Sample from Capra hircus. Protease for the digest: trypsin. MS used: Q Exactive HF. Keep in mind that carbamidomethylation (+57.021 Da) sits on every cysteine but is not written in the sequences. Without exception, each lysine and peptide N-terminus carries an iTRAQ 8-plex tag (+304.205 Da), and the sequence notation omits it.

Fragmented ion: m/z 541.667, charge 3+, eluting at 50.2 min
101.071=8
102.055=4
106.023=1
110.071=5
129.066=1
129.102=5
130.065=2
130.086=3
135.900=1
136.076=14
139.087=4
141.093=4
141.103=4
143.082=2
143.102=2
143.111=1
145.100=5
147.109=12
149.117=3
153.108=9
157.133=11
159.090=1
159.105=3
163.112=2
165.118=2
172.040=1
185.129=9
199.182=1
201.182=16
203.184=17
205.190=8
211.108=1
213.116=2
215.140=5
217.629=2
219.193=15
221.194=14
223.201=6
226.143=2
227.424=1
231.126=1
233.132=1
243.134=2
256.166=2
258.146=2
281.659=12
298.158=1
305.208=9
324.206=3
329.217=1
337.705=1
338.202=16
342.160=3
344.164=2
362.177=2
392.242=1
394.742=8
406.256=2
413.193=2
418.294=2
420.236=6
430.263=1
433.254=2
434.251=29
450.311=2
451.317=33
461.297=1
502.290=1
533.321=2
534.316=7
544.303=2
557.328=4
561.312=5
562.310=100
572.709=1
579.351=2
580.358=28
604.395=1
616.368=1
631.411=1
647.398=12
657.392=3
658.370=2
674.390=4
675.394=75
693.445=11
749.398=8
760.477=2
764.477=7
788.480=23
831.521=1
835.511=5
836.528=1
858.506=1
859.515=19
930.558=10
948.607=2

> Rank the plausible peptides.
EQILAALEK (prob. 99%)

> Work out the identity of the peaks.
101.071 imm Q; 102.055 imm E; 143.082 int AA; 157.133 int LA-CO; 185.129 int LA; 215.140 int LE-CO; 243.134 int LE; 256.166 int LAA; 406.256 a1; 434.251 b1; 451.317 y1; 534.316 a2; 544.303 b2-H2O; 562.310 b2; 580.358 y2; 647.398 a3; 657.392 b3-H2O; 658.370 b3-NH3; 675.394 b3; 693.445 y3; 764.477 y4; 788.480 b4; 831.521 a5; 835.511 y5; 859.515 b5; 930.558 b6; 948.607 y6

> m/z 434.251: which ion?
You are looking at b1 at m/z 434.251, which corresponds to the first residue (E), charge 1+.

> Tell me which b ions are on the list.
b1, b2, b3, b4, b5 and b6.